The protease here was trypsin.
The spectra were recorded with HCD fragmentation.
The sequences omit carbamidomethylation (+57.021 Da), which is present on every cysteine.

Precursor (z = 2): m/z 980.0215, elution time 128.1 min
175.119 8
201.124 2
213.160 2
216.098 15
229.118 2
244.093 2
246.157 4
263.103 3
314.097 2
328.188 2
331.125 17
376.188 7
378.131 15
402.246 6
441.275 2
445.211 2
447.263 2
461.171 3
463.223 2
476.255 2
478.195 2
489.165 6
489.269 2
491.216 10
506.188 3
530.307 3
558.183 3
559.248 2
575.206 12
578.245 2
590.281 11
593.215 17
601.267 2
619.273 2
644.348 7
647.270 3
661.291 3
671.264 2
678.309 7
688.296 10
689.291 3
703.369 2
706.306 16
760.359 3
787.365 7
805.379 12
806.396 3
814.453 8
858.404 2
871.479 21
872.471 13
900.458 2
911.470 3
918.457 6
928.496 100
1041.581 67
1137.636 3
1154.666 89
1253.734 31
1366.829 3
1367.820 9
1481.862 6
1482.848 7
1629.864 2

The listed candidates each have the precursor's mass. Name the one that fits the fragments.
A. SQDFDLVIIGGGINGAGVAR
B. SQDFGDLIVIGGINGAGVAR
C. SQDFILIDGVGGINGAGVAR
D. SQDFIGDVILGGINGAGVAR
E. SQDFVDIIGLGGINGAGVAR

Which one? A, SQDFDLVIIGGGINGAGVAR. b and y ions matched to peaks: 20 for A, 12 for B, 12 for C, 12 for D and 16 for E.

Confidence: confident
Peak assignments: 928.50: y11, 1154.67: y13, 1041.58: y12, 1253.73: y14, 871.48: y10, 593.22: b5, 331.13: b3, 706.31: b6, 216.10: b2, 378.13: int(DFD), 872.47: y18^2, 805.38: b7, 575.21: b5-18, 688.30: b6-18, 491.22: int(DFDL), 814.45: y9, 175.12: y1, 644.35: y7, 787.37: b7-18, 678.31: a6, 376.19: int(FDL), 402.25: y4, 918.46: b8, 246.16: y2, 263.10: int(DF), 530.31: y6, 1137.64: y13-17, 1366.83: y15, 506.19: int(QDFD), 911.47: y11-17, 461.17: b4-17, 478.20: b4, 229.12: int(DL), 314.10: b3-17, 441.28: int(DLVI), 213.16: int(LV), 244.09: int(QD), 201.12: int(DL-28), 328.19: int(DLV)